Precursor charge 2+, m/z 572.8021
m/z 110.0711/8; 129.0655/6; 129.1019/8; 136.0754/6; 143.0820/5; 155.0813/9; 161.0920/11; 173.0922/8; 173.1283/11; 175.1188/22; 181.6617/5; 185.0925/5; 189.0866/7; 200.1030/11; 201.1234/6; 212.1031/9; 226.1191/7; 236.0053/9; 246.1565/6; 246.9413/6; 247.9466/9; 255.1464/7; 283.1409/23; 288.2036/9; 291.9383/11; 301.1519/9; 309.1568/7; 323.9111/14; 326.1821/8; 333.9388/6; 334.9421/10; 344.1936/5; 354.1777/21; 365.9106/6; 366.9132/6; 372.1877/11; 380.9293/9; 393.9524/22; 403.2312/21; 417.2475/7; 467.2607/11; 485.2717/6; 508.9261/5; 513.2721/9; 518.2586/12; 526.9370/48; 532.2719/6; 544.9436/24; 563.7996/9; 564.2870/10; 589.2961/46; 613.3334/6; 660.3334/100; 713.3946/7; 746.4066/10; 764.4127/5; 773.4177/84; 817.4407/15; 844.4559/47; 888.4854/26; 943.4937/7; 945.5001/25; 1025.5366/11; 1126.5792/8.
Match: AGATALAADLDR
Conf.: firm, 99%
Runners-up: -
PTMs: none; Chemical formula: C47H81N15O18; Intensity explained: 54%; Bond coverage: 9 of 11; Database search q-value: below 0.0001; Species: Mycobacterium tuberculosis; Residues whose order the peaks leave open: A1-G2, L10-D11
Ion assignments: 129.0655 = b2 | 143.0820 = internal AA | 155.0813 = internal AT-H2O | 173.0922 = internal AT | 175.1188 = y1 | 200.1030 = b3 | 283.1409 = b4-H2O | 301.1519 = b4 | 344.1936 = a5 | 354.1777 = b5-H2O | 372.1877 = b5 | 403.2312 = y3 | 467.2607 = b6-H2O | 485.2717 = b6 | 518.2586 = y4 | 563.7996 = precursor-H2O++ | 564.2870 = precursor-NH3++ | 589.2961 = y5 | 660.3334 = y6 | 773.4177 = y7 | 844.4559 = y8 | 945.5001 = y9

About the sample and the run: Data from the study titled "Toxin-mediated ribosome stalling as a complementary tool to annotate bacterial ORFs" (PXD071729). The specimen is from Mycobacterium tuberculosis H37Rv. The digesting enzyme was trypsin. Instrument = Orbitrap Eclipse.